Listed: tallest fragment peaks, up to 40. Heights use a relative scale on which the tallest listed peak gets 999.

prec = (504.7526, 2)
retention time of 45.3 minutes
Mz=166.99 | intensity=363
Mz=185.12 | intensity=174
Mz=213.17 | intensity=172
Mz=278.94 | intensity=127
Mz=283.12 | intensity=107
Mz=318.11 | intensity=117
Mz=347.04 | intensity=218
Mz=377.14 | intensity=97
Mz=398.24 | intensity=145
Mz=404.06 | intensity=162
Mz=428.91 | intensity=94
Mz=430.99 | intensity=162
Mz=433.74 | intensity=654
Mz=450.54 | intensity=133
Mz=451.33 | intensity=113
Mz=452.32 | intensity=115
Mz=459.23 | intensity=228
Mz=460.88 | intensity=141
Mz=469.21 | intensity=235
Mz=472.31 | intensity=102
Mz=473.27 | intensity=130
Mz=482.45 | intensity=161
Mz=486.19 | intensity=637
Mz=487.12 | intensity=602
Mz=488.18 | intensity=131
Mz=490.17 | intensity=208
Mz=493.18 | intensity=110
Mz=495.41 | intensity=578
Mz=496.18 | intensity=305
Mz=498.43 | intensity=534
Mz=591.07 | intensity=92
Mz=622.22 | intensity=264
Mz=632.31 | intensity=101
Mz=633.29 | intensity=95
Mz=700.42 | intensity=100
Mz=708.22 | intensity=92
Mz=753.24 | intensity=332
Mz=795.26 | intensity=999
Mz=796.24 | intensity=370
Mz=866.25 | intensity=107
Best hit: AALMM[Dioxidation]GINR (prob. 85%)
Formula: C40H73N13O13S2; Monoisotopic mass: 1007.4892 Da; Error: +1.4 ppm; Intensity explained: 26%; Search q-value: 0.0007; Organism: Escherichia coli
Marked peaks:
mz,ion
377.14,y6++
433.74,y7++
459.23,y4
469.21,y8++
495.41,prec-H2O++
622.22,y5
753.24,y6
866.25,y7

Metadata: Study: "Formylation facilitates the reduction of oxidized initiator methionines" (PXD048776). The analysed material came from Escherichia coli. Sample details: method: C18 nanoLC, Orbitrap Fusion Lumos, positive mode, DDA CID. Proteolytic enzyme: trypsin. Ions fragmented via CID. The fragment scans are low resolution (about ±0.5 m/z).